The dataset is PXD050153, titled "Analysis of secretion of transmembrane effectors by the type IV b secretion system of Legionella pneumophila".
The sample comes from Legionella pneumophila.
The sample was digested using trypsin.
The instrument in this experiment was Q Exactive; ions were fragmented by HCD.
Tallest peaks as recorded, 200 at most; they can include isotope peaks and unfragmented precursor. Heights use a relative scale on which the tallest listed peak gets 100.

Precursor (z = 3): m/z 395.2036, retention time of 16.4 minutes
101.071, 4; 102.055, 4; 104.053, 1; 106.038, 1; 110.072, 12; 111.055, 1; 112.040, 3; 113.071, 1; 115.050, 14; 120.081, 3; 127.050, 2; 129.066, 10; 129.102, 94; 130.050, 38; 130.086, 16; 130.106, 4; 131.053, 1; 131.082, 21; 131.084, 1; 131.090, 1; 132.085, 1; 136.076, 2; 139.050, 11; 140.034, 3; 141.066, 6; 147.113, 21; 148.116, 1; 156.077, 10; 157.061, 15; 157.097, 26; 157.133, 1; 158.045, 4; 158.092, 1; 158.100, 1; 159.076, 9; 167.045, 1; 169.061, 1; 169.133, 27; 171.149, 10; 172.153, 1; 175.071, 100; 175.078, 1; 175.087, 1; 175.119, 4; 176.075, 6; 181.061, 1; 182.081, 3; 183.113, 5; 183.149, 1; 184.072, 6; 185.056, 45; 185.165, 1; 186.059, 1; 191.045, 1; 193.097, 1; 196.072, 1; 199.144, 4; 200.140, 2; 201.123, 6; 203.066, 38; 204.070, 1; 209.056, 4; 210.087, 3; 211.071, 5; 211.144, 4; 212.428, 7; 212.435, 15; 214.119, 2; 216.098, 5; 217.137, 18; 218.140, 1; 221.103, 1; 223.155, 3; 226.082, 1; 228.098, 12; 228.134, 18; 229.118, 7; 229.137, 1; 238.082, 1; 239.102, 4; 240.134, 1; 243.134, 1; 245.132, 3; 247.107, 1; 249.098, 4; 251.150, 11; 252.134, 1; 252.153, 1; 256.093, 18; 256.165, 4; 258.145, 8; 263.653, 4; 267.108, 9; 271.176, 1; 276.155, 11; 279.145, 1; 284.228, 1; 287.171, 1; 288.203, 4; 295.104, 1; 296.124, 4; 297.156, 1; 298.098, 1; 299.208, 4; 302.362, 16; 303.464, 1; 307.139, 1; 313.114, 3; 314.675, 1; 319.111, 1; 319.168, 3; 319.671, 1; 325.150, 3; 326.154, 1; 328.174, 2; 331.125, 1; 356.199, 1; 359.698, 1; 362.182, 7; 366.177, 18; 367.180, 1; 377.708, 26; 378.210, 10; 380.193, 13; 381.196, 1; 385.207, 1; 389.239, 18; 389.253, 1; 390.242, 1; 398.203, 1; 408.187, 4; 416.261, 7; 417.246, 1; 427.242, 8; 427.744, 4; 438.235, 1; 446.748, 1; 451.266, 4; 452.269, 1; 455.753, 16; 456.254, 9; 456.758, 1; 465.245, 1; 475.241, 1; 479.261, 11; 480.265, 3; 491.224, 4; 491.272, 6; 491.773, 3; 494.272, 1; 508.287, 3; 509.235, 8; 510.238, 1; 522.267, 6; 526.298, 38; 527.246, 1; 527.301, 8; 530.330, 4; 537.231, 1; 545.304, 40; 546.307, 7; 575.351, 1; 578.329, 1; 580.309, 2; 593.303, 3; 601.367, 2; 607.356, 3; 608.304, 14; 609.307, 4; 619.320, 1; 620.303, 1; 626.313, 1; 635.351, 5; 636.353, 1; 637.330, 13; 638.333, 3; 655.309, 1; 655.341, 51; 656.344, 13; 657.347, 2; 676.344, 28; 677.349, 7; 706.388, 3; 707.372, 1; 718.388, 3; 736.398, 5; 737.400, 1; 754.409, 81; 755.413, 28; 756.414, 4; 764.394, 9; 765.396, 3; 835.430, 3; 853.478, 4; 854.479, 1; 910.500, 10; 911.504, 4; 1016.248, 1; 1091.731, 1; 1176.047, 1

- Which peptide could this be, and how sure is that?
  DSAGVVEHLEK - high

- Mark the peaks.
  101.071 AG-CO internal
102.055 immonium E
110.072 immonium H
129.066 AG internal
129.102 y1-H2O
130.086 y1-NH3
130.106 y1-H2O M+1
131.082 SA-CO internal
132.085 SA-CO internal M+1
141.066 SA-H2O internal
147.113 y1
148.116 y1 M+1
157.097 GV internal
159.076 SA internal
171.149 VV-CO internal
172.153 VV-CO internal M+1
175.071 a2
185.056 b2-H2O
186.059 b2-H2O M+1
199.144 VV internal
201.123 VE-CO internal
203.066 b2
204.070 b2 M+1
216.098 SAG internal
223.155 HL-CO internal
228.134 AGV internal
229.118 VE internal
229.137 AGV internal M+1
243.134 LE internal
249.098 EH-H2O internal
251.150 HL internal
252.153 HL internal M+1
256.093 b3-H2O
256.165 GVV internal
258.145 y2-H2O
263.653 y4²⁺
267.108 EH internal
276.155 y2
313.114 b4-H2O
319.168 y5-H2O²⁺
319.671 y5-H2O²⁺ M+1
328.174 y5²⁺
331.125 b4
362.182 EHL-H2O internal
366.177 VEH internal
367.180 VEH internal M+1
377.708 y6²⁺
378.210 y6²⁺ M+1
380.193 EHL internal
381.196 EHL internal M+1
385.207 GVVE internal
389.239 y3
390.242 y3 M+1
427.242 y7²⁺
427.744 y7²⁺ M+1
446.748 y8-H2O²⁺
455.753 y8²⁺
456.254 y8²⁺ M+1
456.758 y8²⁺ M+2
465.245 VVEH internal
479.261 VEHL internal
480.265 VEHL internal M+1
491.272 y9²⁺
491.773 y9²⁺ M+1
508.287 y4-H2O
509.235 EHLE internal
510.238 EHLE internal M+1
526.298 y4
527.301 y4 M+1
637.330 y5-H2O
638.333 y5-H2O M+1
655.341 y5
656.344 y5 M+1
657.347 y5 M+2
736.398 y6-H2O
737.400 y6-H2O M+1
754.409 y6
755.413 y6 M+1
756.414 y6 M+2
853.478 y7
854.479 y7 M+1
910.500 y8
911.504 y8 M+1